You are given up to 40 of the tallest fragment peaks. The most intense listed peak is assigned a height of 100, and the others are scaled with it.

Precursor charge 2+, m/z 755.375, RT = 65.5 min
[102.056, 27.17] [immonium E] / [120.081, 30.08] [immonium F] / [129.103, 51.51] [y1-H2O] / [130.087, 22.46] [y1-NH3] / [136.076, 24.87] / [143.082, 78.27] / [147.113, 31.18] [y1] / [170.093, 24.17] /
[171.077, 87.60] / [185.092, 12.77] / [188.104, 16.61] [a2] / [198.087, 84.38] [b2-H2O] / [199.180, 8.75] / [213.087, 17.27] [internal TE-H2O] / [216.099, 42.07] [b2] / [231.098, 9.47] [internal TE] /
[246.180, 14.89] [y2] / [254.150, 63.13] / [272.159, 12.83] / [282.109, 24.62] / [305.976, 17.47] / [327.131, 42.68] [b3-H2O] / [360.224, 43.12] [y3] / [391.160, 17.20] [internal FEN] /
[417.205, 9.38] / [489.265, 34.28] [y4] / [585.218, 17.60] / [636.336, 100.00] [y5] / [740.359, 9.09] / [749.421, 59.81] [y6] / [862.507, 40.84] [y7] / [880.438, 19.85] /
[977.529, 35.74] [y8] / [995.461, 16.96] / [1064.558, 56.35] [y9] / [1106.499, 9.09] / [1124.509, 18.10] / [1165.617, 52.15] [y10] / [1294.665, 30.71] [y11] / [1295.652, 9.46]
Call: (+57.02)-GTETSDLIFENVK (0.65)
Neutral mass: 1508.735 Da

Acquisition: The sample derives from Clostridioides difficile 630. The sample: strain: 630; material: spores; extract: total spore proteins, urea 8 M. Protease for the digest: trypsin. The measurements used Q Exactive HF as the mass spectrometer and HCD for fragmentation.